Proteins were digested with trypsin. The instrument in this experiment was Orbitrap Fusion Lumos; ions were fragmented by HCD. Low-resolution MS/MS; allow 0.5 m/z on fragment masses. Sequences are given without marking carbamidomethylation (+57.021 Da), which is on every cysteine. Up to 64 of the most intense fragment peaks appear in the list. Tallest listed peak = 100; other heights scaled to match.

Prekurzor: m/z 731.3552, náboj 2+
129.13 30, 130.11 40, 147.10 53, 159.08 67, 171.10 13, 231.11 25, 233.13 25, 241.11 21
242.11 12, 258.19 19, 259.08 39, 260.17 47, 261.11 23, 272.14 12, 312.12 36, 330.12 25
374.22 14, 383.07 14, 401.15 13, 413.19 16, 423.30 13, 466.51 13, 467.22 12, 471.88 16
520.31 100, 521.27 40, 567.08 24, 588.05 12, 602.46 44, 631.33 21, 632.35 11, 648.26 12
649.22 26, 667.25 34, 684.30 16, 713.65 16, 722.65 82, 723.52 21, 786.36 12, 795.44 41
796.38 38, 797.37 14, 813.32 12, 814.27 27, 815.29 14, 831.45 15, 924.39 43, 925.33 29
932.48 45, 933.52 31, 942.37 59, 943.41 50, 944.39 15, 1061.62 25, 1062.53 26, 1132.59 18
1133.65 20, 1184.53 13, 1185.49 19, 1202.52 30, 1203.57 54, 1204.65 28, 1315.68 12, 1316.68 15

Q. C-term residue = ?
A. That is lysine (K).

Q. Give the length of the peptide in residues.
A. Number of residues: 12.

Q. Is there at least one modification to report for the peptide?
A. None to report.

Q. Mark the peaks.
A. [(129.13, "y1-18"), (130.11, "y1-17"), (147.10, "y1"), (231.11, "a2"), (241.11, "b2-18"), (259.08, "b2"), (260.17, "y2"), (312.12, "b3-18"), (330.12, "b3"), (383.07, "b4-18"), (401.15, "b4"), (423.30, "y3"), (471.88, "b8^2"), (520.31, "y4"), (521.27, "y4 13C"), (602.46, "y10^2"), (631.33, "y5-17"), (632.35, "y5-17 13C"), (648.26, "y5"), (649.22, "b6-18"), (667.25, "b6"), (722.65, "prec-18^2"), (786.36, "a7"), (795.44, "y6"), (814.27, "b7"), (815.29, "b7 13C"), (924.39, "b8-18"), (932.48, "y7"), (933.52, "y7 13C"), (942.37, "b8"), (1061.62, "y8"), (1132.59, "y9"), (1184.53, "b10-18"), (1185.49, "b10-17"), (1202.52, "b10"), (1203.57, "y10"), (1204.65, "y10 13C"), (1315.68, "b11")]

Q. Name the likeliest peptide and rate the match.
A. EEAAEHFQPYIK
Confidence: 0.99
Alternatives: none

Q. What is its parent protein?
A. Calsequestrin-2 (CASQ2, O14958), residues 183 to 194.

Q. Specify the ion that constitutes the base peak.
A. Assignment for m/z 520.31: y4, i.e. the last 4 residues (PYIK), charge 1+.

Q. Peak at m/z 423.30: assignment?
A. Identity of m/z 423.30: y3 - the last 3 residues (YIK), charge 1+.

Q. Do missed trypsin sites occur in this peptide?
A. No, none.